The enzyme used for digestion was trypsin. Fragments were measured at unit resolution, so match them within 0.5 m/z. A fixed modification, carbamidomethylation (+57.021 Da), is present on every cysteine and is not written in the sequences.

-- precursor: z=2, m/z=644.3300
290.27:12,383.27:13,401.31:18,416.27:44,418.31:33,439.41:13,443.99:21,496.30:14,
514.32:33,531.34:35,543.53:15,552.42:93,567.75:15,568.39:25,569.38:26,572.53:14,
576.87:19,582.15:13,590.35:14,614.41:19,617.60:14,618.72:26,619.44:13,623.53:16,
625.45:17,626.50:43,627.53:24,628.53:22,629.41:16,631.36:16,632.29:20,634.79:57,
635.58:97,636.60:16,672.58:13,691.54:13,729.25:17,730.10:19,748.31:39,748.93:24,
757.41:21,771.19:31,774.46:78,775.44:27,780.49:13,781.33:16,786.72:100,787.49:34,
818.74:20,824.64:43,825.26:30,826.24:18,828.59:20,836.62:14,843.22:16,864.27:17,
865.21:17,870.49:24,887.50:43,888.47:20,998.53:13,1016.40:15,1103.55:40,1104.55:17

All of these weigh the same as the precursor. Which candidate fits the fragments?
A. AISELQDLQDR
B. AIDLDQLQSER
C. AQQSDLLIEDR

Candidate A, AISELQDLQDR. b and y ions that find a matching peak: 14 for A, 3 for B and 2 for C.

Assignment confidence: confident
Fragment ions: 290.27 is y2 | 383.27 is b4-H2O | 401.31 is b4 | 418.31 is y3 | 496.30 is b5-H2O | 514.32 is b5 | 531.34 is y4 | 552.42 is y9²⁺ | 614.41 is a6 | 625.45 is b6-NH3 | 635.58 is p-H2O²⁺ | 757.41 is b7 | 774.46 is y6 | 775.44 is y6 13C | 870.49 is b8 | 887.50 is y7 | 888.47 is y7 13C | 998.53 is b9 | 1016.40 is y8 | 1103.55 is y9 | 1104.55 is y9 13C